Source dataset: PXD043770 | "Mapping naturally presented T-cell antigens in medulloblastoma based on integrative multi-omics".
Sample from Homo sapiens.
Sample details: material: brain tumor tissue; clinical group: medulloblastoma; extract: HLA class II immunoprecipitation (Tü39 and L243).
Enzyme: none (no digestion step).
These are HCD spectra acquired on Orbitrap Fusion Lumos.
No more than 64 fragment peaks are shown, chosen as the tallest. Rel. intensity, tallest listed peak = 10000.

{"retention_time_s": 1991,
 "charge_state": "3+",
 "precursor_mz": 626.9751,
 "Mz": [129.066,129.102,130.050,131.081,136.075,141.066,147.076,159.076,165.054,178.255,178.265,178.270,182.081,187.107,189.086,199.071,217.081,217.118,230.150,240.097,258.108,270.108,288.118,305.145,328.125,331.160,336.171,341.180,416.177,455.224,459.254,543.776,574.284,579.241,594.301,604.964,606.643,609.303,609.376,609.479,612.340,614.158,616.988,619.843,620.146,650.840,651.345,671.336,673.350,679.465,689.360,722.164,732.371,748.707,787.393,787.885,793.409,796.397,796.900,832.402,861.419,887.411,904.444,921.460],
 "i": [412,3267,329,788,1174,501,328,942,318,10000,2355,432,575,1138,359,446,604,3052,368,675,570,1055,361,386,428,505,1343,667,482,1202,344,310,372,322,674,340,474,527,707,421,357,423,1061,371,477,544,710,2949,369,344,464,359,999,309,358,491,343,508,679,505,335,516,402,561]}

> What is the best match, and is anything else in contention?
ASEQYLTKASEPDKNPT (99%)

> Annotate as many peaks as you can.
217.118 = y2, 331.160 = y3, 459.254 = y4, 574.284 = y5, 671.336 = y6, 336.171 = y6 2+, 887.411 = y8, 543.776 = y10 2+, 594.301 = y11 2+, 650.840 = y12 2+, 732.371 = y13 2+, 796.397 = y14 2+, 904.444 = y16 2+, 159.076 = b2, 288.118 = b3, 416.177 = b4, 579.241 = b5, 921.460 = b8, 787.393 = y14-H2O 2+, 787.885 = y14-NH3 2+, 141.066 = b2-H2O, 270.108 = b3-H2O, 131.081 = a2, 341.180 = int(PDK), 455.224 = int(PDKN), 136.075 = imm Y, 651.345 = y12 2+ isotope, 796.900 = y14 2+ isotope

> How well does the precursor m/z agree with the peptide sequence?
The m/z should be 626.9742 in theory, so the error is +1.5 ppm.